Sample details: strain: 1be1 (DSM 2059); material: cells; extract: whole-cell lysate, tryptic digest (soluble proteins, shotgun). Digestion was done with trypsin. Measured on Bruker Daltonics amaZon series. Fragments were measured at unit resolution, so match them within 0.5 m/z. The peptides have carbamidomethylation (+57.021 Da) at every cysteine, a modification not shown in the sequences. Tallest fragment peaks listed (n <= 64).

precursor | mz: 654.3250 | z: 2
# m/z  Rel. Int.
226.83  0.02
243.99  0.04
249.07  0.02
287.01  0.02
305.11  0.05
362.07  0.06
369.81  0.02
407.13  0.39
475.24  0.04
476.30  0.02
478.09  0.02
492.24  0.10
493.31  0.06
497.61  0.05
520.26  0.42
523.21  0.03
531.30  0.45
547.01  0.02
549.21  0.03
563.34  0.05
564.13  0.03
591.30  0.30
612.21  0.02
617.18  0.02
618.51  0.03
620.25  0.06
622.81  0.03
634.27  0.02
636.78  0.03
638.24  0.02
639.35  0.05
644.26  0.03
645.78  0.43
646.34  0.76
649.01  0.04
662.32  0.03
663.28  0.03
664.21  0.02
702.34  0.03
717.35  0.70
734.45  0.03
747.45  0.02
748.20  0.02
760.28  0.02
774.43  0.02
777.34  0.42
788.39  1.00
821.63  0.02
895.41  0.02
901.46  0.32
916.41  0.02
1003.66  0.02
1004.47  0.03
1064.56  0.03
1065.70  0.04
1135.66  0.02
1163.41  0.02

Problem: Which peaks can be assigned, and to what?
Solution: 305.11 (y3 +TGK), 531.30 (y5 +PE), 646.34 (y6 +D), 717.35 (y7 +A), 788.39 (y8 +A), 901.46 (y9 +I), 1064.56 (y10 +Y), 243.99 (b2 +WG), 407.13 (b3 +Y), 520.26 (b4 +I), 591.30 (b5 +A), 662.32 (b6 +A), 777.34 (b7 +D), 644.26 (b6-H2O), 492.24 (a4), 563.34 (a5), 645.78 (p-H2O++)

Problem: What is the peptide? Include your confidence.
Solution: WGYIAADPETGK
Confidence: confident, 99%

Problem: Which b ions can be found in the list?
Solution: b2, b3, b4, b5, b6 and b7.